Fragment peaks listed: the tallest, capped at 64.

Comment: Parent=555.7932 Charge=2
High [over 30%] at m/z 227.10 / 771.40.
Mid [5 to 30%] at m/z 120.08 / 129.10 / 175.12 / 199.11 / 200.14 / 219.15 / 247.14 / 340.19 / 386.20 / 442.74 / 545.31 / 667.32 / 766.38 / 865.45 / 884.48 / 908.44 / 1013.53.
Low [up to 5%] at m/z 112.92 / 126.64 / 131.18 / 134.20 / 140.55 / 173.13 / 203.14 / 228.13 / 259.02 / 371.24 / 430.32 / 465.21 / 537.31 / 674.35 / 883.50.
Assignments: 175.12 [y1 +R], 545.31 [y5], 674.35 [y6 +E], 771.40 [y7 +P], 386.20 [y7++], 884.48 [y8 +L], 442.74 [y8++], 1013.53 [y9 +E], 227.10 [b2 +PE], 340.19 [b3 +L], 199.11 [a2]
Hits:
- PELPEVEAAR - 99%
Modified residues: none
Molecular formula: C48H79N13O17
Calculated mass: 1109.5717 Da
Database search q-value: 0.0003
Observed mass: 1109.572 Da
Order not fixed by the main ion series: V6-A9

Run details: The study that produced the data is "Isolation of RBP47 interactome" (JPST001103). The sample material stems from Arabidopsis thaliana. Sample conditions: material: leaf; extract: anti-GFP immunoprecipitate, on-bead tryptic digest. The enzyme used for digestion was trypsin. What were the spectra measured on? LTQ Orbitrap.